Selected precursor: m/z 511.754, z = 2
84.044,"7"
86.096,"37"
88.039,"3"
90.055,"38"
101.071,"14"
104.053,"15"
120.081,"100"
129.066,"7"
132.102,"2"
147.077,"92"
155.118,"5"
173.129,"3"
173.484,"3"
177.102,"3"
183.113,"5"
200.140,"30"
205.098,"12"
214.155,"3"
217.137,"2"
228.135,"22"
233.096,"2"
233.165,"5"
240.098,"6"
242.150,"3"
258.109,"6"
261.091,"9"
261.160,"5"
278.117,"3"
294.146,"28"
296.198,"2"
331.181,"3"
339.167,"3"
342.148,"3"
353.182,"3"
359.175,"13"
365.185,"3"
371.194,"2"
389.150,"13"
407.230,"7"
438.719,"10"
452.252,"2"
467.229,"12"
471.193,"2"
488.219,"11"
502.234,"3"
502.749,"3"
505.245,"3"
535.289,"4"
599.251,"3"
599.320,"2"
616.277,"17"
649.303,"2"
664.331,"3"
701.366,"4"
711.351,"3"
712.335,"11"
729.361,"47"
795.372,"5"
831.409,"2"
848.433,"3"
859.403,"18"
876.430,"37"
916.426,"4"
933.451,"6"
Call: NLMEQLFGA
Probability correct: 99%
Modifications: none | Explained intensity: 91% | Species: Homo sapiens | Residues the ladder does not order: N1-L2
Peaks accounted for: 90.06 (y1), 147.08 (y2), 294.15 (y3), 407.23 (y4), 535.29 (y5), 664.33 (y6), 795.37 (y7), 228.14 (b2), 359.18 (b3), 488.22 (b4), 616.28 (b5), 729.36 (b6), 876.43 (b7), 933.45 (b8), 129.07 (y2-H2O), 342.15 (b3-NH3), 471.19 (b4-NH3), 599.25 (b5-NH3), 711.35 (b6-H2O), 712.34 (b6-NH3), 859.40 (b7-NH3), 916.43 (b8-NH3), 200.14 (a2), 331.18 (a3), 701.37 (a6), 848.43 (a7), 502.75 (precursor-H2O²⁺), 177.10 (internal-FG-CO), 205.10 (internal-FG), 214.16 (internal-QL-CO), 233.10 (internal-ME-CO), 233.17 (internal-LF-CO), 240.10 (internal-EQ-H2O), 242.15 (internal-QL), 258.11 (internal-EQ), 261.09 (internal-ME), 261.16 (internal-LF), 353.18 (internal-EQL-H2O), 371.19 (internal-EQL), 389.15 (internal-MEQ), 502.23 (internal-LMEQ), 84.04 (imm. E-H2O), 86.10 (imm. L/I), 101.07 (imm. Q), 104.05 (imm. M), 120.08 (imm. F)

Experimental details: Sample source (organism): Homo sapiens. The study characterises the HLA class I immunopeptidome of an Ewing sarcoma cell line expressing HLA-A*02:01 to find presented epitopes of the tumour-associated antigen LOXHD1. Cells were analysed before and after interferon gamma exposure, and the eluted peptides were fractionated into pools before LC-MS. Conditions of this sample: run type: fraction series; strain: SK-N-MC expressing HLA-A*02:01; material: cells; health: Ewing sarcoma; treatment: interferon gamma; dose: 100 IU/mL; time: 24 h; extract: HLA class I peptides (bb7.2 immunoprecipitation); fraction: 3. Prep note: protease digestion skipped. Tandem mass spectra were obtained on Orbitrap Fusion by means of HCD fragmentation.